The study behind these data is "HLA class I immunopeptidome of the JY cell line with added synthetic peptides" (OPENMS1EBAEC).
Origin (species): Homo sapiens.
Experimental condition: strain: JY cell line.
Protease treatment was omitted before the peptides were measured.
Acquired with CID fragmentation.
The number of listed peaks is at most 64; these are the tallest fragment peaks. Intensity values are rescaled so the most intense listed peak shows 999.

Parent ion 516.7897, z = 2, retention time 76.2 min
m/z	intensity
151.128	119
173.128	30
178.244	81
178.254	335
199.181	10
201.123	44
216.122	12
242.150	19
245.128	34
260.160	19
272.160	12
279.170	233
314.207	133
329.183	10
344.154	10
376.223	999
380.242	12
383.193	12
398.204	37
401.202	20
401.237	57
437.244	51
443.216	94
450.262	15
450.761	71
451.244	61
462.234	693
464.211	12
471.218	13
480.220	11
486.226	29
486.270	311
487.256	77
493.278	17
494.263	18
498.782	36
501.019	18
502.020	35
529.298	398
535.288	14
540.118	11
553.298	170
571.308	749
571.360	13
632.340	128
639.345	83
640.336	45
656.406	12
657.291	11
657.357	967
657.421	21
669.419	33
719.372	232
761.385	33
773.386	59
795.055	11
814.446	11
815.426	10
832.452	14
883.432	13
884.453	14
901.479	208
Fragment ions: 173.128 -> a2; 201.123 -> b2; 245.128 -> int PF; 279.170 -> y2; 314.207 -> b3; 329.183 -> int LSQ; 344.154 -> int SQQ; 376.223 -> y3; 401.237 -> b4; 486.270 -> y4-H2O; 487.256 -> y4-NH3; 529.298 -> b5; 632.340 -> y5; 639.345 -> b6-H2O; 640.336 -> b6-NH3; 657.357 -> b6; 719.372 -> y6; 814.446 -> y7-H2O; 815.426 -> y7-NH3; 832.452 -> y7; 884.453 -> b8-NH3; 901.479 -> b8
Putative peptide: SLLSQQPFL
ID confidence: near certain, 99%
Competing matches: none
Share of listed intensity explained: 57%